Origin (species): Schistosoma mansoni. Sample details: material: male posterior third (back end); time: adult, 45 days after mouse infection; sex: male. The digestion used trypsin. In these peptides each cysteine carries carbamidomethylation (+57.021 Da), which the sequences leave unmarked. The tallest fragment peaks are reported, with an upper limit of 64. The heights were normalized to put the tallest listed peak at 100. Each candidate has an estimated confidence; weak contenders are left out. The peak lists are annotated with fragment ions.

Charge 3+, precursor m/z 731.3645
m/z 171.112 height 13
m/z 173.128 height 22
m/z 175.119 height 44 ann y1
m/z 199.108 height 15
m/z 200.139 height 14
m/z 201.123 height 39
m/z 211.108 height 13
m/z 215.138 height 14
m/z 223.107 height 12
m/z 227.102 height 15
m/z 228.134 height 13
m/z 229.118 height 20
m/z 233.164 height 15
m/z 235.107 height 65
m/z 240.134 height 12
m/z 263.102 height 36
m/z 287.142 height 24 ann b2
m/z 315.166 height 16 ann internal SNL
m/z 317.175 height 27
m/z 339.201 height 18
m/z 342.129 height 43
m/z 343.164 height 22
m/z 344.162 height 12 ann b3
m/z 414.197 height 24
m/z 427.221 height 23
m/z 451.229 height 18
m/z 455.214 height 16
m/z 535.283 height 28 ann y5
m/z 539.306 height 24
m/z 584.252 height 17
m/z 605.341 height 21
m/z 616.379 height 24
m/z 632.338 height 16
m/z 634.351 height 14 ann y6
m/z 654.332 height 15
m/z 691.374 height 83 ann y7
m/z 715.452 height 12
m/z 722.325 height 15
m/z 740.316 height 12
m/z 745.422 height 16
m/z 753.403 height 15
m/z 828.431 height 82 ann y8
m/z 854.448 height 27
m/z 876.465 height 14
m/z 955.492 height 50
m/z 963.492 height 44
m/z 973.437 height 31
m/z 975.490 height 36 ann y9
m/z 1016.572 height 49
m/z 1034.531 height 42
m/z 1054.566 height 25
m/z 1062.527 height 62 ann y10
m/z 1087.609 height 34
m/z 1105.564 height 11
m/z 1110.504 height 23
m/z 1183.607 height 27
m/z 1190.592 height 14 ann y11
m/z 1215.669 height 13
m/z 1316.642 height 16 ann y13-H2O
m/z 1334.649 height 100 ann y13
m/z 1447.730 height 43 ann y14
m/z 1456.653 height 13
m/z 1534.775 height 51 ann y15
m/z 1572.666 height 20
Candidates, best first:
  (ac)-MLGSNLSIGSQSFHGVSSVSR (high, 99%)
Molecular formula: C92H150N28O32S
Theoretical neutral mass: 2191.0692 Da
Precursor error: +1.1 ppm
Bond coverage: 13 of 20
Protein match: Pyruvate kinase (A0A3Q0KH21)
Taxon: Schistosoma mansoni
Residues whose order the peaks leave open: M1-L2, S4-L6, G9-S10, S17-S20